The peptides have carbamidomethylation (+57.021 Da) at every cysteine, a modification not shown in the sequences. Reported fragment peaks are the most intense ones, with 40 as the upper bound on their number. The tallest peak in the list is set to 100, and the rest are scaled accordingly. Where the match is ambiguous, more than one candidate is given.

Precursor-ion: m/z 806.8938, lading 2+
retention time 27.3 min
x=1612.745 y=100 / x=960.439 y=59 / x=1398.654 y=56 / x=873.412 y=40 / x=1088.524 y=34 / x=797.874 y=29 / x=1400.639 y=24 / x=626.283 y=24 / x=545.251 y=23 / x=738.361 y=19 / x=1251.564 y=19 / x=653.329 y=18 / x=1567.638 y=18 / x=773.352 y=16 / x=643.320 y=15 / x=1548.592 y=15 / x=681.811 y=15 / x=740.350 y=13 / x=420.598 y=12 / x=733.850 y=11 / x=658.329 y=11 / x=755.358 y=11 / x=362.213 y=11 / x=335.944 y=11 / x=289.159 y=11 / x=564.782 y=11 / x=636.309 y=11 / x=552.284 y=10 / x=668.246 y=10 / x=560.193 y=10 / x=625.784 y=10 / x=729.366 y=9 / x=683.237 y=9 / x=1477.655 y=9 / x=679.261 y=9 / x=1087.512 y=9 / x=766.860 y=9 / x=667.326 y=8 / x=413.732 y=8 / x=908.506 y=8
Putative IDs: {"TIFYQSTEN[Ammonia-loss]GSINR": "long shot", "TIFYQSTENGSIN[Ammonia-loss]R": "long shot"}
The site of the modification is ambiguous.
Observed mass: 1611.773 Da
Peak assignments under the best match: y2 at 289.159, y6 at 643.320, y8 at 873.412, y9 at 960.439, y11 at 1251.564, y11^2 at 626.283, y12 at 1398.654, b3 at 362.213, b5 at 653.329, b6 at 740.350, b5-17 at 636.309, precursor-18^2 at 797.874, int(IFYQ) at 552.284

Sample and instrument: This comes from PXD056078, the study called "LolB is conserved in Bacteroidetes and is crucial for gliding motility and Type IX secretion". The sample comes from Flavobacterium johnsoniae. Protein cleavage by trypsin. MS instrument: timsTOF Pro.